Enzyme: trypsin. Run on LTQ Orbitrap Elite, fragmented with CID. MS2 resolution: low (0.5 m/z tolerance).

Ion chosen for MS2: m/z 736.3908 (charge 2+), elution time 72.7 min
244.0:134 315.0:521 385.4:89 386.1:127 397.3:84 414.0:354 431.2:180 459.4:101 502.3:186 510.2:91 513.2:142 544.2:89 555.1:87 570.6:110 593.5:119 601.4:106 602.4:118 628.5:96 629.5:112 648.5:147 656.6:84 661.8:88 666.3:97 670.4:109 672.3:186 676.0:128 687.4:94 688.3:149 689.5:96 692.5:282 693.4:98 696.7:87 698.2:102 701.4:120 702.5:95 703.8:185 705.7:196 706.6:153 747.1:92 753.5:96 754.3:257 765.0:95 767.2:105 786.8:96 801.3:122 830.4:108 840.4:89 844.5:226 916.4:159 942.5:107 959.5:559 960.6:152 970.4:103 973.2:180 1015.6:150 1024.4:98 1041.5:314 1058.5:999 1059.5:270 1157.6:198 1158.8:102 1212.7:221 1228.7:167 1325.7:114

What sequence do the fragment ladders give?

The neutral mass calculated from the precursor m/z 736.3908 and charge 2+ is 1470.767 Da.

y series (read from the C-terminus; start 19.018, water plus a proton):
y(n) 431.2: +412.2 = an unresolved gap
y(n) 502.3: +71.1 = A
y(n) 601.4: +99.1 = V
y(n) 844.5: +243.1 = a gap that could be D + K/Q, or E + N, or G + W, or R + S
y(n) 959.5: +115.0 = D
y(n) 1058.5: +99.0 = V
y(n) 1157.6: +99.1 = V
y(n) 1228.7: +71.1 = A
The last y ion falls 243.1 short of MH+, which corresponds to a gap that could be D + K/Q, or E + N, or G + W, or R + S

b-ion ladder, read starting at the N-terminus, from a single proton (1.007):
b2 244.0: +243.0 = a gap that could be D + K/Q, or E + N, or G + W, or R + S
b3 315.0: +71.0 = A
b4 414.0: +99.0 = V
b5 513.2: +99.2 = V
b(n) 970.4: +457.2 = an unresolved gap
b(n) 1041.5: +71.1 = A
b(n) 1212.7: +171.2 = a gap that could be G + N
b(n) 1325.7: +113.0 = L/I
Delta mass, final b ion to full peptide (MH+ minus water): 128.1 = K/Q

What the steps support is [243.0]AVVD[243.1]VA[171.2]L(K/Q); they leave the rest open. Each L may be isoleucine.

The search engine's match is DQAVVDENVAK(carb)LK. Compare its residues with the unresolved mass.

243.0: DQ, 243.086 by calculation
243.1: EN, 243.086 by calculation
171.2: K(carb), 171.101 by calculation
Total: 1470.768 Da calculated, 1470.767 Da from the precursor.

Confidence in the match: strong
Identified fragments:
431.2 y3
502.3 y4
601.4 y5
844.5 y7
959.5 y8
1058.5 y9
1157.6 y10
1228.7 y11
244.0 b2
315.0 b3
414.0 b4
513.2 b5
970.4 b9
1041.5 b10
1212.7 b11
1325.7 b12
1024.4 b10-NH3
386.1 a4
942.5 y8-NH3 or a9
960.6 y8 M+1
1059.5 y9 M+1